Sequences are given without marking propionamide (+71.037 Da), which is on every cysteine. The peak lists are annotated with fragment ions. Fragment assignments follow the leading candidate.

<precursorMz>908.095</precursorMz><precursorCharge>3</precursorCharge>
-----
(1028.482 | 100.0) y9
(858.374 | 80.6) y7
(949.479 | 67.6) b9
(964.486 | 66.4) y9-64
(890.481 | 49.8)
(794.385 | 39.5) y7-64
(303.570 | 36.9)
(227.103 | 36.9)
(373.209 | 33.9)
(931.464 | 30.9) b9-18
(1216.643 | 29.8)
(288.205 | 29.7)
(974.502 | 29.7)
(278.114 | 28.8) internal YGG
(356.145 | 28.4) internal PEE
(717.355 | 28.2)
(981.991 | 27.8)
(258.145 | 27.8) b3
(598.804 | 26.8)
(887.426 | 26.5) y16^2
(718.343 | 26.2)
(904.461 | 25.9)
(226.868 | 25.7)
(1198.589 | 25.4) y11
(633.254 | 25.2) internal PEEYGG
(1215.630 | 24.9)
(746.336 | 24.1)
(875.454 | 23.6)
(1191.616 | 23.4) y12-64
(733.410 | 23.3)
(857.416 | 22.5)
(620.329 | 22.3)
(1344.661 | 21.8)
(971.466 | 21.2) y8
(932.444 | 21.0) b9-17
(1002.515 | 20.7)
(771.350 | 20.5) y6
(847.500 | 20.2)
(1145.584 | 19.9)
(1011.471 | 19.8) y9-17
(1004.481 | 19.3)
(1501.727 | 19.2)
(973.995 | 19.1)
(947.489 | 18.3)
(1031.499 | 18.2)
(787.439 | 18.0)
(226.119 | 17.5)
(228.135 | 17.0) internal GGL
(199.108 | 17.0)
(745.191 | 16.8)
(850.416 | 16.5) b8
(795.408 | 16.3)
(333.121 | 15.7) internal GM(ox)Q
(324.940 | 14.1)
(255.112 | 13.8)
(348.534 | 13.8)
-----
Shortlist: {"SLGLFGM(ox)QVPEEYGGLGLSNTM(ox)YAR": "90%"}
Formula: C119H184N30O39S2
Monoisotopic mass: 2721.2778 Da
Intensity explained: 45%
Source protein: Complex I assembly factor ACAD9, mitochondrial (ACAD9, A0A3Q1MP25)
Species: Bos taurus
Observed mass: 2721.263 Da
Order taken from the database: S1-G3, L4-Q8, P10-G14, G15-L16, N20-R25

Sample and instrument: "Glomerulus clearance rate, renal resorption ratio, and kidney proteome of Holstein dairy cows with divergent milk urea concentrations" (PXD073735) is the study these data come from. Organism: Bos taurus. Sample conditions: strain: German Holstein; material: kidney cortex and medulla; medium: total mixed ration, 15% crude protein. The peptides result from digestion with trypsin. The measurements were made on Q Exactive HF.